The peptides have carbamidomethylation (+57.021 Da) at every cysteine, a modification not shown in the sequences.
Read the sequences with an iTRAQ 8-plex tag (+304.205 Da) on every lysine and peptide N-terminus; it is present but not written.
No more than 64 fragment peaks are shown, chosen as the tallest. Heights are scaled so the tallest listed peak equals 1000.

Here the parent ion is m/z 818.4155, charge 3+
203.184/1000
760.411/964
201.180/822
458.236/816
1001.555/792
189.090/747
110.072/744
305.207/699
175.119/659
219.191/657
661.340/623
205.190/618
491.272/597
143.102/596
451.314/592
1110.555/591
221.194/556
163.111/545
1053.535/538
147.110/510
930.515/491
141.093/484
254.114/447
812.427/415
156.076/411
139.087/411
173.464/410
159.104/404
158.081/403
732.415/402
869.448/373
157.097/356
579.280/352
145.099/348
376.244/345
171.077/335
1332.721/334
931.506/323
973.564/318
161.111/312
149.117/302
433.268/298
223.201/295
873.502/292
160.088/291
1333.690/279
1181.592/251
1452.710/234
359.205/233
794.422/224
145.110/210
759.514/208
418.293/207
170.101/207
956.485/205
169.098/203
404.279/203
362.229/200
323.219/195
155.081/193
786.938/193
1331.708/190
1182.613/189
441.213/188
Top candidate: GEP(+15.99)GVLGAP(+15.99)GTAGPSGPSGLPGER
Estimated confidence: 0.75
Competing matches: something else (0.25)
Neutral mass: 2452.225 Da
Peak labels: 175.119 (y1+), 362.229 (b1+), 441.213 (y4-NH3+), 458.236 (y4+), 491.272 (b2+), 661.340 (b4+), 732.415 (a5+), 760.411 (b5+), 794.422 (y8-H2O+), 812.427 (y8+), 869.448 (y9+), 873.502 (b6+), 930.515 (b7+), 956.485 (y10+), 973.564 (a8+), 1001.555 (b8+), 1053.535 (y11+), 1110.555 (y12+), 1181.592 (y13+), 1452.710 (y16+)

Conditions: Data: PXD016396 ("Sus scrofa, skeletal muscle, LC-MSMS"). Source species: Sus scrofa domesticus. Sample details: run type: fraction series; strain: Duroc x Landrace x Large White crossbred; material: longissimus dorsi skeletal muscle; multiplexed diets: control (1.31% lysine), lysine deficiency (0.83% lysine), lysine rescue, pooled reference; fraction: 12. Digested with trypsin. Instrument: Orbitrap Fusion; fragmentation: HCD.